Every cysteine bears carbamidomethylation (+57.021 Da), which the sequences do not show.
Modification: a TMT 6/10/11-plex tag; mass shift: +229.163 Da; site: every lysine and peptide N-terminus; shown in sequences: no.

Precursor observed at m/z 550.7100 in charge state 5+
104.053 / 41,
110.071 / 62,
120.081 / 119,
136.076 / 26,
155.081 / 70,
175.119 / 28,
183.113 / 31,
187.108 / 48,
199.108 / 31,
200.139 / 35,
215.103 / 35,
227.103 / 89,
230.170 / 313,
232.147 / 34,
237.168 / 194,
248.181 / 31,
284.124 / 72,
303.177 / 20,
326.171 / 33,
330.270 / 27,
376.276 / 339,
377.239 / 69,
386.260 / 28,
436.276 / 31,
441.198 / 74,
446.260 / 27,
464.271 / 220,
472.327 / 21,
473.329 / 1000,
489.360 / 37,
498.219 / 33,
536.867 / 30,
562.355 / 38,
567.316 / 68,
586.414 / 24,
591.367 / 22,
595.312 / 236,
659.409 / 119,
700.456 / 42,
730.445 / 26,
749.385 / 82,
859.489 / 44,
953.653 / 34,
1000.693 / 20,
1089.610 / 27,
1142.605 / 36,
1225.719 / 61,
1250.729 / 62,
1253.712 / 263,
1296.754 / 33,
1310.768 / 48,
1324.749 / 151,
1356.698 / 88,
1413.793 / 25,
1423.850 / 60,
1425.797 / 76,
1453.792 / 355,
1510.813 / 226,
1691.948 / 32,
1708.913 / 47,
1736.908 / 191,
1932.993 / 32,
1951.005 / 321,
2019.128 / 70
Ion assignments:
  104.053 Imm-M
  120.081 Imm-F
  155.081 internal-PG
  187.108 internal-VD-CO
  199.108 internal-PE-CO
  215.103 internal-VD
  227.103 internal-PE
  230.170 intact tag
  237.168 y2++
  284.124 internal-EGP
  326.171 internal-PEV
  376.276 y1
  377.239 b1
  436.276 a2
  441.198 internal-PEVD
  446.260 b2-H2O
  464.271 b2
  473.329 y2
  562.355 internal-GFK
  567.316 a3
  586.414 y3
  595.312 b3
  659.409 internal-PGFK
  700.456 y4
  730.445 internal-PGFKA
  749.385 b5
  859.489 internal-PGFKAE
  1225.719 a7
  1253.712 b7
  1296.754 a8
  1324.749 b8
  1425.797 a9
  1453.792 b9
  1510.813 b10
  1708.913 a12
  1736.908 b12
  1932.993 b14-H2O
  1951.005 b14
Rank 1: FSMPGFKAEGPEVDVNLPK (confidence 99%)
Modified residues: only the fixed ones
Molecular formula: C118[13C]12H204N25[15N]3O34S
Calculated mass: 2748.5129 Da
Error: +0.3 ppm
Intensity explained: 84%
Cleavages seen: 14 of 18
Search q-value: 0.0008
Protein match: Neuroblast differentiation-associated protein AHNAK (AHNAK, Q09666)
Species: Homo sapiens
Precursor neutral mass: 2748.514 Da
Residues whose order the peaks leave open: P4-G5, F6-K7, P11-E12, V13-D14

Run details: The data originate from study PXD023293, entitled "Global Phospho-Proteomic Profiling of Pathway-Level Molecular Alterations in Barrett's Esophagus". The sample is from Homo sapiens. Digestion was done with trypsin. These spectra were measured on Q Exactive HF-X. Fragment peaks have been charge-reduced to 1+ wherever their charge could be determined.